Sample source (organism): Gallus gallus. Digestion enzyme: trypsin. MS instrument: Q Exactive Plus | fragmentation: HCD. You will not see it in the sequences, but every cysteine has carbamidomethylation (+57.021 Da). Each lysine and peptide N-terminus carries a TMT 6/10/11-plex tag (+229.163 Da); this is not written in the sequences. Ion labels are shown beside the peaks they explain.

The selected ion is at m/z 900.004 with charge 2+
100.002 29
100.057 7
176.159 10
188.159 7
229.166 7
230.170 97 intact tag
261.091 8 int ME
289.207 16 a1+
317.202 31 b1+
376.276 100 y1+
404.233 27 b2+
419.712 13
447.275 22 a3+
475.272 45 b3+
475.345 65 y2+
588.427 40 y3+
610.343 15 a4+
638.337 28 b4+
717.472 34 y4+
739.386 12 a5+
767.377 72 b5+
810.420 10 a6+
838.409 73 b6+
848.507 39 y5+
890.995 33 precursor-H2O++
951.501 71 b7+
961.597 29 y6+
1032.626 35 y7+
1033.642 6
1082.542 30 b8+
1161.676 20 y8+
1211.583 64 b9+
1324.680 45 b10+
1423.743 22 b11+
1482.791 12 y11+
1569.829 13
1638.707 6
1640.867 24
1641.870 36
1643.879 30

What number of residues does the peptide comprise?
Residue count: 12.

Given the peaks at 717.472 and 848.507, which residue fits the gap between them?
The interval measures 131.035 and matches methionine (M), residue mass 131.040.

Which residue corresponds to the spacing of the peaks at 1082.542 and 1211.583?
The difference is 129.041, which corresponds to glutamate (E), residue mass 129.043.

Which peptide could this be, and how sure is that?
- SSAYEALMEIVK | very strong, 99%